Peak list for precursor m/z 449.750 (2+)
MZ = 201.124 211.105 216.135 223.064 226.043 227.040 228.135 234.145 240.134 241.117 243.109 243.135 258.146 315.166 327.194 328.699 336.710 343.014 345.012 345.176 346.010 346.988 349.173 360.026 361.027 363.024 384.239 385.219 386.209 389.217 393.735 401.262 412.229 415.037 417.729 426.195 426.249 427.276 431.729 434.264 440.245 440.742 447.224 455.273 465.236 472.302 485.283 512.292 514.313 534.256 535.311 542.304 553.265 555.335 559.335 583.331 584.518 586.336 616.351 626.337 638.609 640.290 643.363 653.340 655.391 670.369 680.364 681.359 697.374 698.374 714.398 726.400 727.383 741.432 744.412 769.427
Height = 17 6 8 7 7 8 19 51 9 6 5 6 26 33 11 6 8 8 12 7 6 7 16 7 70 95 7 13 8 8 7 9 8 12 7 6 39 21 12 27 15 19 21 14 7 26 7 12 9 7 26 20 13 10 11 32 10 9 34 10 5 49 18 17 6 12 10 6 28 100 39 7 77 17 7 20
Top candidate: TVYTK(+72.02)SK (90%)
PTMs: lactylation on K5; Intensity explained: 21%; Bond coverage: 4 of 6; Protein match: Isoform 2 of Galectin-8 (LGALS8, O00214-2); Protein positions: 198-204; Order not fixed by the main ion series: T1-V2, S6-K7
Peak assignments: 234.145 -> y2 +SK | 434.264 -> y3 +K(+72.02) | 535.311 -> y4 +T | 698.374 -> y5 +Y | 201.124 -> b2 +TV | 465.236 -> b4 +YT | 216.135 -> y2-H2O | 680.364 -> y5-H2O | 447.224 -> b4-H2O | 440.742 -> prec-H2O++

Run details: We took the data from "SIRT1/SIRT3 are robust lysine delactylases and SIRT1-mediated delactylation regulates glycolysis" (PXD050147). Species of origin: Homo sapiens. Experimental condition: strain: HepG2; material: cells; health: hepatoblastoma; genotype: SIRT1 knockout; extract: lysine lactylation peptide enrichment (pan anti-Kla). Enzymatic digestion was performed using trypsin. Acquired on Q Exactive HF with HCD.